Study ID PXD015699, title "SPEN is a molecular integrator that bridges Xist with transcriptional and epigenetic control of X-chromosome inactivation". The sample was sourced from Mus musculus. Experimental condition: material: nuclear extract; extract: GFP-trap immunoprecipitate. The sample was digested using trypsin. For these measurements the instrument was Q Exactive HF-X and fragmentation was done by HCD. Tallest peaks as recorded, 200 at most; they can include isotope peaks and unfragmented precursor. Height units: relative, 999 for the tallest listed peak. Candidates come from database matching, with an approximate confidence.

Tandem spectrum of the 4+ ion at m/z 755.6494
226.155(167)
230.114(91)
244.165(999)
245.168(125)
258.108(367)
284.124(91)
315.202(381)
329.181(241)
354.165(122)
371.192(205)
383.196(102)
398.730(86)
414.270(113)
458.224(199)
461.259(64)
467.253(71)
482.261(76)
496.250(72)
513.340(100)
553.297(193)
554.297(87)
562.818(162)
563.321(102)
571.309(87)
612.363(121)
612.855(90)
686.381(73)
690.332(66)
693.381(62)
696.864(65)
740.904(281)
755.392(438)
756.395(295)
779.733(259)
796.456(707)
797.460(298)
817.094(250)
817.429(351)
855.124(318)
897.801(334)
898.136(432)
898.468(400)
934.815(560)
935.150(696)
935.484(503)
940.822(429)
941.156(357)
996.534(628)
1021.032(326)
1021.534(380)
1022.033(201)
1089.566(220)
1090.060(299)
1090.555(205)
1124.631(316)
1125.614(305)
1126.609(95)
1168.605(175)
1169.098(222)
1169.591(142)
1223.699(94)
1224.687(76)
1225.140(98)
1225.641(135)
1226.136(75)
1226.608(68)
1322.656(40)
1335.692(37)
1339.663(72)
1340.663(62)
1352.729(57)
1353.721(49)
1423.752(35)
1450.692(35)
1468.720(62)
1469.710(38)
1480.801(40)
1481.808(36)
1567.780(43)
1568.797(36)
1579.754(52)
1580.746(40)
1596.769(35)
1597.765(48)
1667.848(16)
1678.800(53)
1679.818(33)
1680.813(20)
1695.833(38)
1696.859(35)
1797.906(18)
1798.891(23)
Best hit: SLQELLSAHSLSSWGAEVKAEPGEVVAPK
Estimated probability: 99%
Runners-up: n/a
Monoisotopic mass: 3018.5662 Da | Error: +0.8 ppm | Share of listed intensity explained: 64% | Bonds covered: 16 of 28 | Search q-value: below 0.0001 | Source protein: Poly [ADP-ribose] polymerase (Parp1, Q921K2) | Residues: 469-497 | Protein's organism: Mus musculus | Observed mass: 3018.568 Da
What each peak is: 244.165 is y2, 315.202 is y3, 414.270 is y4, 513.340 is y5, 796.456 is y8, 398.730 is y8^2+, 996.534 is y10, 1124.631 is y11, 562.818 is y11^2+, 1223.699 is y12, 1352.729 is y13, 1480.801 is y15, 740.904 is y15^2+, 1021.032 is y20^2+, 1089.566 is y21^2+, 1168.605 is y23^2+, 1225.140 is y24^2+, 817.094 is y24^3+, 897.801 is y26^3+, 329.181 is b3, 458.224 is b4, 571.309 is b5, 1667.848 is b16, 226.155 is y2-H2O, 553.297 is b5-H2O, 1335.692 is b13-H2O, 230.114 is QE-CO internal, 258.108 is QE internal, 284.124 is EPG internal, 371.192 is LQE internal, 482.261 is PGEVV internal, 245.168 is y2 13C, 554.297 is b5-H2O 13C, 563.321 is y11^2+ 13C, 797.460 is y8 13C, 817.429 is y24^3+ 13C, 898.136 is y26^3+ 13C, 898.468 is y26^3+ 13C2, 1021.534 is y20^2+ 13C, 1022.033 is y20^2+ 13C2, 1090.060 is y21^2+ 13C, 1090.555 is y21^2+ 13C2, 1169.098 is y23^2+ 13C, 1169.591 is y23^2+ 13C2, 1225.641 is y24^2+ 13C, 1226.136 is y24^2+ 13C2, 1353.721 is y13 13C, 1481.808 is y15 13C